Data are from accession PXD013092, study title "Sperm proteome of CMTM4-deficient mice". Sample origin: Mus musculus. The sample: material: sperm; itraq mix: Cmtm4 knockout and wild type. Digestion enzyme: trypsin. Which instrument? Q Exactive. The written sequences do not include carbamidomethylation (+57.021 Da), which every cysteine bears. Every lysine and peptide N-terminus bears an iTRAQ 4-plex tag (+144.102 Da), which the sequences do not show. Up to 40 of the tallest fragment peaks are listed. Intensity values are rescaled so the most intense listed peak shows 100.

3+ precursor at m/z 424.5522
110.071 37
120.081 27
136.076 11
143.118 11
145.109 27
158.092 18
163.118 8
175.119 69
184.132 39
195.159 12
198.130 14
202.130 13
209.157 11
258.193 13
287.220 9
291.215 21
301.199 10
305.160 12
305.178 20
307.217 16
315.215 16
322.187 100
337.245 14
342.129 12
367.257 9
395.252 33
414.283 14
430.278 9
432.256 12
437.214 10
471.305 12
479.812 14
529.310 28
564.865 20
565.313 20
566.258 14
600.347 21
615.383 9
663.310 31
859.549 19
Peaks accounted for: 175.119 y1 | 322.187 y2 | 437.214 y3 | 566.258 y4 | 663.310 y5 | 258.193 b1 | 395.252 b2 | 198.130 b2++ | 305.178 b4++ | 158.092 y1-NH3 | 305.160 y2-NH3 | 367.257 a2 | 342.129 int(DPE) | 110.071 immonium H | 120.081 immonium F | 145.109 intact tag
Assignment: LHVDPEN(deam)FR
Match confidence: 0.99
Close rivals: n/a
Mods: deamidation on N7
Monoisotopic mass: 1270.6428 Da
Mass error: -6.3 ppm
Matched intensity: 55%
Cleavages seen: 7 of 8